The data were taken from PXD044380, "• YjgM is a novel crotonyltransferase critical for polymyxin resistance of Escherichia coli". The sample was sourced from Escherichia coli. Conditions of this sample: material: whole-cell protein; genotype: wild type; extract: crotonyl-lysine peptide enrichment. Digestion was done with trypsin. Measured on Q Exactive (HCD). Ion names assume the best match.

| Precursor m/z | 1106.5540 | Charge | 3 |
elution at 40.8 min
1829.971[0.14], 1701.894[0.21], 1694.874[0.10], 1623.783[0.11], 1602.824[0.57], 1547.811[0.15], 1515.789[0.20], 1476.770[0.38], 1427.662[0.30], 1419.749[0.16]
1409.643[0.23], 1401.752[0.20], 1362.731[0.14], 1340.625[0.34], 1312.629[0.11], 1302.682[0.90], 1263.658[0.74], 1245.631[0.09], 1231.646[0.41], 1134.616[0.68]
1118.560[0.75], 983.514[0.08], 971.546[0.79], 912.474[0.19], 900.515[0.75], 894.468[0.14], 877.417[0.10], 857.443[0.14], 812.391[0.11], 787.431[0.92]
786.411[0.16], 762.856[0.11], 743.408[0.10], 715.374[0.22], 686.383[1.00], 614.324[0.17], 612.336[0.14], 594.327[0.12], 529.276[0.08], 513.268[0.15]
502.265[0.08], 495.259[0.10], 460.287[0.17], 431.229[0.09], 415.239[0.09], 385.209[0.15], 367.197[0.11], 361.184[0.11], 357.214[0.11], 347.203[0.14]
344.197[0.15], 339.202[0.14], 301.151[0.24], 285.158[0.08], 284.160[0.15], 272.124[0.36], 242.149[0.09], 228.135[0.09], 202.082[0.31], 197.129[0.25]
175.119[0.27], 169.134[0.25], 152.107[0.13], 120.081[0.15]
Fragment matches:
immonium F	120.081
PV-CO internal	169.134
y1+	175.119
PV internal	197.129
b2+	202.082
VSP internal	284.160
AGGV internal	285.158
b3+	301.151
PVF internal	344.197
y3+	347.203
SPVF internal	431.229
y4+	460.287
PVFAGG internal	529.276
y6+	686.383
b14++	762.856
y7+	787.431
b15++	812.391
b16-NH3++	877.417
y8+	900.515
y9+	971.546
y10+	1134.616
y11+	1263.658
a12+	1312.629
b12+	1340.625
y12+	1362.731
b13-H2O+	1409.643
y13+	1419.749
b13+	1427.662
y14+	1476.770
y15+	1547.811
b15+	1623.783
y16+	1694.874
Peptide candidates:
1. SNVYGK[Crotonyl]NHDTGVSPVFAGGVEYAITPEIATR, 99%
Monoisotopic mass: 3316.6364 Da
Bonds covered: 19 of 30
Protein: Outer membrane protein A (ompA, P0A911)
Measured neutral mass: 3316.640 Da
Order taken from the database: S1-N2, Y4-V12, P26-E27, A29-T30